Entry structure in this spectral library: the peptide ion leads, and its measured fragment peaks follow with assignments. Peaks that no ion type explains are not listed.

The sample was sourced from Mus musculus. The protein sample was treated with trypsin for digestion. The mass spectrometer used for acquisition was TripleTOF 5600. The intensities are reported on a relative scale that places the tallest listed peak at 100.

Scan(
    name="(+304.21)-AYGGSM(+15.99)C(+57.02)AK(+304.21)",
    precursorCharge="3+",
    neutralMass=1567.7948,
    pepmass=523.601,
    ions=[
    (133.043, 15, "Imm-C(cam)"),
    (136.075, 32, "Imm-Y"),
    (221.091, 5, "internal-YG"),
    (305.209, 32, "cleaved tag"),
    (348.251, 14, "a1"),
    (376.246, 100, "b1"),
    (451.312, 84, "y1"),
    (511.315, 18, "a2"),
    (539.308, 42, "b2"),
    (596.330, 8, "b3"),
    (625.353, 7, "a4"),
    (653.351, 49, "b4"),
    (665.358, 5, "y3-NH3"),
    (682.373, 33, "y3"),
    (712.388, 16, "a5"),
    (722.371, 45, "b5-H2O"),
    (740.380, 36, "b5"),
    (765.419, 5, "y4-CH4SO"),
    (823.413, 6, "b6-CH4SO"),
    (887.415, 13, "b6")
]
)
Estimated confidence: 0.99